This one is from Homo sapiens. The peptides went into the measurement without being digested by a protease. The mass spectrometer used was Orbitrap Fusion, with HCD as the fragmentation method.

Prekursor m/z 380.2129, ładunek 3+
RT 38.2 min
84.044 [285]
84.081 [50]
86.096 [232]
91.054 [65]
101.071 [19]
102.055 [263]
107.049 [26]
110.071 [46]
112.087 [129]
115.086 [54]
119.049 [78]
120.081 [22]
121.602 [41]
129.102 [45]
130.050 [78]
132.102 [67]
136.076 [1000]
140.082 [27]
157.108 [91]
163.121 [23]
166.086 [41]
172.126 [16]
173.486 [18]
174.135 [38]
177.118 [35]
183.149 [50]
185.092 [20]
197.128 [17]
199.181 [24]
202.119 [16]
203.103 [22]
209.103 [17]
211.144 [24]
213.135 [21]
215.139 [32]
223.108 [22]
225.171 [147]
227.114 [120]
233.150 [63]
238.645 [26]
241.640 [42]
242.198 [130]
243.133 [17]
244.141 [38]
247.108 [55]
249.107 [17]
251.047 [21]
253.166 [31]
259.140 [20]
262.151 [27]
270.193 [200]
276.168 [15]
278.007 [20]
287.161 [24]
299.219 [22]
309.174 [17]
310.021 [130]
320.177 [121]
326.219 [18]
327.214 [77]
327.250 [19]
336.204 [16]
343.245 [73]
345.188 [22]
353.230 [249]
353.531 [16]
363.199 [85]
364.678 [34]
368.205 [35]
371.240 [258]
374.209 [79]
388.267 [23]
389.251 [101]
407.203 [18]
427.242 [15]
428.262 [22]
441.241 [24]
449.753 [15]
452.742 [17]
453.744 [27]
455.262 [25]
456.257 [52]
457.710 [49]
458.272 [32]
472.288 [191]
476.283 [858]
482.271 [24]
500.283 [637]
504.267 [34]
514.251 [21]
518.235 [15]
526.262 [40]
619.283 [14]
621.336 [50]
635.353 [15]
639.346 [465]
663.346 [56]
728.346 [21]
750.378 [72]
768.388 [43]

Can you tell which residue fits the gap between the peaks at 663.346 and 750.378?
Delta = 87.032; match: serine (S) (residue mass 87.032).

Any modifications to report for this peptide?
None to report.

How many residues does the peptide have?
A total of 9 residues.

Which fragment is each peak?
84.044 Imm-E-H2O, 86.096 Imm-L/I, 102.055 Imm-E, 112.087 Imm-R-NH3, 132.102 y1, 136.076 Imm-Y, 177.118 b3-H2O(2+), 215.139 y2-H2O, 233.150 y2, 238.645 y4(2+), 241.640 b4-H2O(2+), 242.198 a2, 244.141 int SR, 253.166 b2-NH3, 270.193 b2, 320.177 y5(2+), 343.245 a3, 345.188 int SRT, 353.230 b3-H2O, 371.240 b3, 374.209 prec-H2O(3+), 389.251 y3, 407.203 int YSR, 453.744 b7(2+), 458.272 y4-H2O, 472.288 a4, 476.283 y4, 482.271 b4-H2O, 500.283 b4, 504.267 b8(2+), 621.336 y5-H2O, 635.353 a5, 639.346 y5, 663.346 b5, 750.378 b6, 768.388 y6

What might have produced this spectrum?
RLTEYSRTL
Confidence: almost certain, 99%

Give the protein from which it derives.
T-complex protein 1 subunit delta (CCT4, P50991), residues 435 to 443.

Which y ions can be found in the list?
y1, y2, y3, y4, y5 and y6.

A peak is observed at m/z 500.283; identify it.
m/z 500.283 is b4: the first 4 residues (RLTE), charge 1+.